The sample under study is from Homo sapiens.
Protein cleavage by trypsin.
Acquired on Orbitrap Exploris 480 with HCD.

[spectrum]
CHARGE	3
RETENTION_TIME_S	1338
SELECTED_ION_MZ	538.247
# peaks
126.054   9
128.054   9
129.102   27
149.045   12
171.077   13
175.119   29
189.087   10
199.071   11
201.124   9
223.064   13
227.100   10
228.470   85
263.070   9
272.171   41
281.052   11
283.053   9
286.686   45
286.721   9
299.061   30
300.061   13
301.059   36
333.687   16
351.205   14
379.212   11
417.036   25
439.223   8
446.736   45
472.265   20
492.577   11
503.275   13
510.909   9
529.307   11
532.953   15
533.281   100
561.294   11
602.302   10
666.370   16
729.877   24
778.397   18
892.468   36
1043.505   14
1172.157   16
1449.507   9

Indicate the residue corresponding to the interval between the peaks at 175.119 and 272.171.
The two peaks differ by 97.052; this matches proline (P), residue mass 97.053.

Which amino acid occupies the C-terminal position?
R (arginine).

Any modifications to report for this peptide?
Yes. Mods: oxidation on M4.

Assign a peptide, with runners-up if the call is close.
ESEM[Oxidation]DLPEHKEPR (99%)

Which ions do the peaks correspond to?
- y1+, 175.119
- a2+, 189.087
- b2-H2O+, 199.071
- y2+, 272.171
- y5++, 333.687
- y7++, 446.736
- y8++, 503.275
- y4+, 529.307
- y5+, 666.370
- y7+, 892.468

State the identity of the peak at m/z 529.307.
What appears at m/z 529.307 is y4+, namely the last 4 residues (KEPR), charge 1+.

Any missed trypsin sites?
1, on the C-terminal side of K10.

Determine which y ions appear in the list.
y1, y2, y4, y5, y7 and y8.

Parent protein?
Cytoplasmic dynein 2 intermediate chain 1 (DYNC2I1, Q8WVS4), residues 44 to 56.